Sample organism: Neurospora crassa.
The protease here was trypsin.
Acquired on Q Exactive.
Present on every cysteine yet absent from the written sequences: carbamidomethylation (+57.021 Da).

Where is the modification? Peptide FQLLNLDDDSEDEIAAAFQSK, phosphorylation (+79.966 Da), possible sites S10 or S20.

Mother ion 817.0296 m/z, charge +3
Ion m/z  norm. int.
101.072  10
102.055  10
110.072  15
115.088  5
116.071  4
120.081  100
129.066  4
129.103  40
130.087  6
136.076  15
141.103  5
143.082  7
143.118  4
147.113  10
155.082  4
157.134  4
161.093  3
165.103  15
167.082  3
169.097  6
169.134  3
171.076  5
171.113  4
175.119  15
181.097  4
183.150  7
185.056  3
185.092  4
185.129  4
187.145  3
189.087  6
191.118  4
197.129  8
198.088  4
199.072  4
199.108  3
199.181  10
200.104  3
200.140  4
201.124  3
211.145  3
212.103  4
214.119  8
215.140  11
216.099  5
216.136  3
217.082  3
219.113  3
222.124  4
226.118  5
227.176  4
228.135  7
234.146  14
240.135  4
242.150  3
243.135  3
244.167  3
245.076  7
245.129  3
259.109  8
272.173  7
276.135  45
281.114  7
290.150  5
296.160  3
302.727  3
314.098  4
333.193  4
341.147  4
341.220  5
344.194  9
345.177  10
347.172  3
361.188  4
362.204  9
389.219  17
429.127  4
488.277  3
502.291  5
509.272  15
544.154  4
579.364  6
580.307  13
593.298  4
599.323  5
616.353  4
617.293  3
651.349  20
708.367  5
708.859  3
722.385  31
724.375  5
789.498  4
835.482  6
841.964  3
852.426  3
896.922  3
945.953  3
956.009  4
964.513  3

S10 bears the modification, and the peptide is FQLLNLDDDS[Phospho]EDEIAAAFQSK. It is S10, and not S20, that fits y4 at 509.272, y6 at 651.349 and y7 at 722.385.

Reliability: 0.99
Fragment ions:
147.113 y1
234.146 y2
362.204 y3
509.272 y4
580.307 y5
651.349 y6
722.385 y7
964.513 y9
276.135 b2
389.219 b3
616.353 b5
129.103 y1-H2O
130.087 y1-NH3
216.136 y2-H2O
344.194 y3-H2O
345.177 y3-NH3
259.109 b2-NH3
599.323 b5-NH3
115.088 internal AA-CO
143.082 internal AA
157.134 internal IA-CO
185.129 internal IA
191.118 internal AF-CO
198.088 internal QS-H2O
199.181 internal LL-CO
200.140 internal LN-CO
214.119 internal AAA
215.140 internal EI-CO
216.099 internal QS
217.082 internal ED-CO
219.113 internal AF
227.176 internal LL
228.135 internal LN
242.150 internal QL
243.135 internal EI
245.076 internal ED
290.150 internal AAF
341.220 internal LLN
347.172 internal AFQ
361.188 internal AAAF
101.072 imm Q
102.055 imm E
120.081 imm F